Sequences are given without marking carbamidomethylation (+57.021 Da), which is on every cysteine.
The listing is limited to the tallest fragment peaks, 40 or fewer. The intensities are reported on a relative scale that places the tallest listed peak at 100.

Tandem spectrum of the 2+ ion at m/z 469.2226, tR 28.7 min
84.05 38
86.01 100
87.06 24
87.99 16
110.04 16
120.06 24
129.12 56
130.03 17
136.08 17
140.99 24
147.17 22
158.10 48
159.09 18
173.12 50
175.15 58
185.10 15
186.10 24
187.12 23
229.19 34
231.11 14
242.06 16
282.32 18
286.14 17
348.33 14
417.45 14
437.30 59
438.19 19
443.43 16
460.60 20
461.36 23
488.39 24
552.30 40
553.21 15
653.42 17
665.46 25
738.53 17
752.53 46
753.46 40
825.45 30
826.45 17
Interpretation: NASLDFDR
Match confidence: confident
Matched intensity: 41% | Cleavages seen: 5 of 7 | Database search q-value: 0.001 | From protein: Microneme protein MIC16 (MIC16, S8F3A0) | Location: 129-136 | Organism: Toxoplasma gondii | Order not fixed by the main ion series: N1-A2, F6-D7
Annotation:
imm. L/I: 86.01
y(3): 437.30
y(1): 175.15
a(2): 158.10
y(6): 752.53
y(4): 552.30
y(5): 665.46
imm. F: 120.06
b(2): 186.10
y(3) M+1: 438.19
y(4) M+1: 553.21

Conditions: The sample was prepared from Toxoplasma gondii. Cryo-EM structures of the Toxoplasma gondii conoid complexes were determined and conoid proteins identified. Proteomics of isolated conoid preparations (gel-separated, pooled sections) supported protein identification; a single run is deposited. Proteins were digested with trypsin. Acquired on Orbitrap Eclipse. Fragments were measured at unit resolution, so match them within 0.5 m/z.